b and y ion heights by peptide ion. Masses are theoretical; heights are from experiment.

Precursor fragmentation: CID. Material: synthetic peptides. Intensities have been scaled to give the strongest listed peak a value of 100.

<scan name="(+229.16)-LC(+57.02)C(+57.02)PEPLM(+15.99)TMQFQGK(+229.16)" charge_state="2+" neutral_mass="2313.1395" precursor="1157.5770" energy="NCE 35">
<mass>433.297 503.285 663.316 708.424 889.411 967.523 1068.571 1099.548 1425.743 1651.839</mass>
<height>17 17 50 33 100 17 33 33 50 33</height>
<ann>"y2" "b2" "b3" "y4" "b5" "y6" "y7" "b7" "y10" "y12"</ann>
</scan>

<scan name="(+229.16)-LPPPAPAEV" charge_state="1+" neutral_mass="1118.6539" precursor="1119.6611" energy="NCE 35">
<mass>415.219 583.309 680.361 705.450 777.414 873.540 1002.582</mass>
<height>4 6 11 4 100 1 5</height>
<ann>"y4" "y6" "y7" "b5" "y8" "b7" "b8"</ann>
</scan>

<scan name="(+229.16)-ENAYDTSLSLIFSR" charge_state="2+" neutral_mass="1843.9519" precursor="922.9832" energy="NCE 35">
<mass>359.213 409.219 473.256 522.303 544.293 635.388 686.859 707.356 722.420 743.880 822.383 835.504 1010.463 1023.583 1123.547 1138.610 1210.579 1301.674 1323.663 1372.711 1436.747 1486.754 1583.815 1670.848</mass>
<height>14 4 22 6 15 3 3 15 10 5 100 9 10 99 7 13 8 13 8 14 7 14 2 4</height>
<ann>"b1" "y3" "b2" "y4" "b3" "y5" "y12(2+)" "b4" "y6" "y13(2+)" "b5" "y7" "b7" "y9" "b8" "y10" "b9" "y11" "b10" "y12" "b11" "y13" "b12" "b13"</ann>
</scan>

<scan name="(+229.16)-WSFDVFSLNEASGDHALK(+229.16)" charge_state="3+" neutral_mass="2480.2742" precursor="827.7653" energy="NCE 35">
<mass>349.232 376.276 406.745 416.250 435.256 478.772 489.360 503.282 514.290 560.397 578.812 635.833 650.350 692.375 697.456 735.891 765.377 809.425 812.483 858.960 864.445 869.504 916.473 956.536 961.450 990.007 996.968 1011.514 1027.573 1033.523 1053.510 1098.546 1156.616 1211.630 1270.659 1325.673 1383.743 1454.715 1470.775 1525.752 1612.785 1617.843 1669.806 1784.833</mass>
<height>25 76 8 14 3 22 94 9 29 94 11 21 10 22 74 20 100 57 68 30 68 47 7 60 86 11 85 64 40 25 54 28 10 23 16 14 3 21 5 10 3 2 2 14</height>
<ann>"y4(2+)" "y1" "y5(2+)" "b1" "y6(2+)" "y7(2+)" "y2" "b2" "y8(2+)" "y3" "y9(2+)" "y10(2+)" "b3" "y11(2+)" "y4" "y12(2+)" "b4" "y13(2+)" "y5" "y14(2+)" "b5" "y6" "y15(2+)" "y7" "b15(2+)" "y16(2+)" "b16(2+)" "b6" "y8" "y17(2+)" "b17(2+)" "b7" "y9" "b8" "y10" "b9" "y11" "b10" "y12" "b11" "b12" "y13" "b13" "b14"</ann>
</scan>

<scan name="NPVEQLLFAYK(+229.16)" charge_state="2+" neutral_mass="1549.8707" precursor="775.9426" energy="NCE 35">
<mass>311.171 376.276 440.214 539.339 556.339 568.273 610.376 620.861 670.395 681.357 718.921 757.445 794.441 870.529 941.509 983.613 1012.546 1111.671 1175.609 1240.714 1339.782</mass>
<height>4 44 5 83 1 9 73 3 2 33 7 100 30 51 32 16 50 14 29 16 1</height>
<ann>"b3" "y1" "b4" "y2" "y7(2+)" "b5" "y3" "y8(2+)" "y9(2+)" "b6" "y10(2+)" "y4" "b7" "y5" "b8" "y6" "b9" "y7" "b10" "y8" "y9"</ann>
</scan>

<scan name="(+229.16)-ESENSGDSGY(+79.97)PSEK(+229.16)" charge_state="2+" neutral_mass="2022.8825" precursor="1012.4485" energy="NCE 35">
<mass>359.213 376.276 446.245 505.318 575.287 592.350 689.403 725.308 776.362 789.830 833.384 932.433 948.411 989.454 1035.443 1076.486 1092.464 1191.513 1248.535 1335.567 1432.547 1449.610 1648.621 1665.684</mass>
<height>6 15 3 4 11 3 56 2 5 1 6 13 100 12 4 45 4 3 4 24 2 3 3 3</height>
<ann>"b1" "y1" "b2" "y2" "b3" "y3" "y4" "y11(2+)" "b5" "y12(2+)" "b6" "y5" "b7" "y6" "b8" "y7" "b9" "y8" "y9" "y10" "b11" "y11" "b13" "y13"</ann>
</scan>

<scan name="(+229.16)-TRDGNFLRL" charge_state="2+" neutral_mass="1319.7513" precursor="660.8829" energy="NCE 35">
<mass>460.743 487.319 495.778 517.285 548.355 595.336 602.346 719.420 834.447 1033.563</mass>
<height>2 8 2 4 4 100 30 40 9 6</height>
<ann>"b6(2+)" "b2" "y8(2+)" "b7(2+)" "y4" "b8(2+)" "b3" "y6" "y7" "b7"</ann>
</scan>

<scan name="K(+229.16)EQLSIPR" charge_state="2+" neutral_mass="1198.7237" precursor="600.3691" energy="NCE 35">
<mass>175.119 272.172 385.256 472.288 487.308 513.313 585.372 615.366 713.430 728.450 815.482 928.567 1025.619</mass>
<height>30 30 10 20 100 20 70 30 90 20 80 100 60</height>
<ann>"y1" "y2" "y3" "y4" "b2" "b7(2+)" "y5" "b3" "y6" "b4" "b5" "b6" "b7"</ann>
</scan>